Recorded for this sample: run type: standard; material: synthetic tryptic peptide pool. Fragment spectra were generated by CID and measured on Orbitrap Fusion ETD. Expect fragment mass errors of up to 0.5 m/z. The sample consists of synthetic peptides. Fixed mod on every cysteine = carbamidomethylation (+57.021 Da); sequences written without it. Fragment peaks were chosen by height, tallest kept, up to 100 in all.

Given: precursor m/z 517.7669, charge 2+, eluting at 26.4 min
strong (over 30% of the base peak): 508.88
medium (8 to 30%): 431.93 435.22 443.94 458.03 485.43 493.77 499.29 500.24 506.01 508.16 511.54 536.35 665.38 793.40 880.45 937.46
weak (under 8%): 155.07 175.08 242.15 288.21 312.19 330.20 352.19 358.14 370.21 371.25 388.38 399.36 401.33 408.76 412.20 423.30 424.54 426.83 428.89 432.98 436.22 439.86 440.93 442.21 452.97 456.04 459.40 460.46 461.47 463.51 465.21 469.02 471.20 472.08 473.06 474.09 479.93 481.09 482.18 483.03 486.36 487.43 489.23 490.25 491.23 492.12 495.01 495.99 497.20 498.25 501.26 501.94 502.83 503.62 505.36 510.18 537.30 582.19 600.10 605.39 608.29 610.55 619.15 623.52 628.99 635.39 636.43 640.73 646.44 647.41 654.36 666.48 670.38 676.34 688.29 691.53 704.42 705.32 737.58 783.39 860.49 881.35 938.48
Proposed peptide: PGSQETFLR - 0.99
Mods: none
Elemental formula: C45H71N13O15
Error: -0.0 ppm
Share of listed intensity explained: 44%
Bond coverage: 8 of 8
Specificity: one end was not made by the enzyme
Residues the ladder does not order: none
Peak annotations:
- b2, 155.07
- y1, 175.08
- b3, 242.15
- y2, 288.21
- b4-H2O, 352.19
- b4, 370.21
- y7-H2O^2, 431.93
- y3, 435.22
- y3 iso1, 436.22
- b5, 499.29
- prec-H2O^2, 508.88
- y4, 536.35
- y4 iso1, 537.30
- y5-H2O, 647.41
- y5, 665.38
- y5 iso1, 666.48
- y6, 793.40
- b8, 860.49
- y7, 880.45
- y7 iso1, 881.35
- y8, 937.46
- y8 iso1, 938.48